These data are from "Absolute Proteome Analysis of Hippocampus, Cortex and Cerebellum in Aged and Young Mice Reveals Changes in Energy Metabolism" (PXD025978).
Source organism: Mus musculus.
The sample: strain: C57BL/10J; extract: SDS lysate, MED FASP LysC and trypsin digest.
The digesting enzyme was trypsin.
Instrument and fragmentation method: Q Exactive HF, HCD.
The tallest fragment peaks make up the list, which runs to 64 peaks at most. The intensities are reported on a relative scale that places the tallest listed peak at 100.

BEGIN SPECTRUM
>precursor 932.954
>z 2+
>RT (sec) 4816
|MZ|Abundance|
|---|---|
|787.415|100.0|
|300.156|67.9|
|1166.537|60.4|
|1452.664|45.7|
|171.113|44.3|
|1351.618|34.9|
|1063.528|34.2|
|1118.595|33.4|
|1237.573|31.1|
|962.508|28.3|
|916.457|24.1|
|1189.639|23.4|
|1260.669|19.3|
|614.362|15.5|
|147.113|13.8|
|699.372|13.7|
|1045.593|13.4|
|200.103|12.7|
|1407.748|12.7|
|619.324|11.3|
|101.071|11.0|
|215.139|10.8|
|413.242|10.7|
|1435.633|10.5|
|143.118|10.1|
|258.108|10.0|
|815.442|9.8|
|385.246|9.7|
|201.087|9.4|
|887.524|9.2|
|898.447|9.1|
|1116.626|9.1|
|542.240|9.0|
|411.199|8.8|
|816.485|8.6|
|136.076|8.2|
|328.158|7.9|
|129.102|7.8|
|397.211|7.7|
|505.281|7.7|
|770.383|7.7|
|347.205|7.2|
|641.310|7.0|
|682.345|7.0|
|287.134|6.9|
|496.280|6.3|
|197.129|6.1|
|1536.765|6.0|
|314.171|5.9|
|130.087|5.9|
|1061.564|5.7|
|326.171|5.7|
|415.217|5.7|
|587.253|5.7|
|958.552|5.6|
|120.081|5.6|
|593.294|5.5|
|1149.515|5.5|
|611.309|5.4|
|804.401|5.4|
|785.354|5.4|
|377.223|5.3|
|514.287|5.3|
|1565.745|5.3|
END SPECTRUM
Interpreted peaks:
ion	m/z
y1 +K	147.113
y3 +MV	377.223
y4 +Q	505.281
y5 +N	619.324
y7 +PA	787.415
y8 +E	916.457
y9 +F	1063.528
y10 +C	1166.537
y11 +A	1237.573
y12 +N	1351.618
y13 +T	1452.664
y14 +I	1565.745
b2 +VA	171.113
b3 +E	300.156
b4 +I	413.242
b5 +T	514.287
b7 +NA	699.372
y1-H2O	129.102
y1-NH3	130.087
y7-NH3	770.383
y8-H2O	898.447
y10-NH3	1149.515
y13-NH3	1435.633
b5-H2O	496.280
b6-NH3	611.309
b7-NH3	682.345
b8-NH3	785.354
a2	143.118
a4	385.246
internal-IT-H2O	197.129
internal-AE	201.087
internal-IT	215.139
internal-TNA	287.134
internal-AEI	314.171
internal-PANQ	411.199
internal-AEIT	415.217
internal-PANQM	542.240
internal-PANQMV	641.310
immonium Q	101.071
immonium F	120.081
Match: VAEITNACFEPANQMVK
How sure: 0.99
Close rivals: none
Mods: none
Elemental formula: C80H129N21O26S2
Calculated mass: 1863.8859 Da
Share of listed intensity explained: 71%
Cleavages seen: 13 of 16
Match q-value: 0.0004
Neutral mass: 1863.893 Da
Peptide ends: one end was not made by the enzyme